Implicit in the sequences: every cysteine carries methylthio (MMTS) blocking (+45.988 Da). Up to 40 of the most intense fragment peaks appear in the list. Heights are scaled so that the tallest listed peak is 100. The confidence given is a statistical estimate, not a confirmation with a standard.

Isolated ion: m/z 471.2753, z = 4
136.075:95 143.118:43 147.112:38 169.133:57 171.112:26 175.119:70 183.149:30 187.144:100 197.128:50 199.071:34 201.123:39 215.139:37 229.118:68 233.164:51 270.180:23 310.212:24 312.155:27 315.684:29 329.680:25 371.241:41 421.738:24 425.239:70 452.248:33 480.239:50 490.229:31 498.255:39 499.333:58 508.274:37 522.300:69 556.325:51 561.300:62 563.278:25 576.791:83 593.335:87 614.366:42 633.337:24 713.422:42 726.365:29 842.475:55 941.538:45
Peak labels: y1 = 175.119, y3 = 371.241, y4 = 499.333, y5 = 614.366, y6 = 713.422, y7 = 842.475, y7²⁺ = 421.738, y10²⁺ = 556.325, b5 = 561.300, b6²⁺ = 329.680, b9 = 941.538, int GIV = 270.180
Hits:
* VKGEFPIGIVEVDKPVR - 0.99
Mass error: -0.2 ppm
Bond coverage: 10 of 16
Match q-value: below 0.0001
Organism: Saccharomyces cerevisiae
Order taken from the database: V1-F5, G8-I9, P15-V16

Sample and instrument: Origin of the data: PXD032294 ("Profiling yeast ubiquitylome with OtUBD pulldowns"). Organism of origin: Saccharomyces cerevisiae. Conditions of this sample: material: whole cell lysate, affinity pulldown eluate; medium: YPD; time: mid-exponential phase. Protease: trypsin. Which instrument? Q Exactive.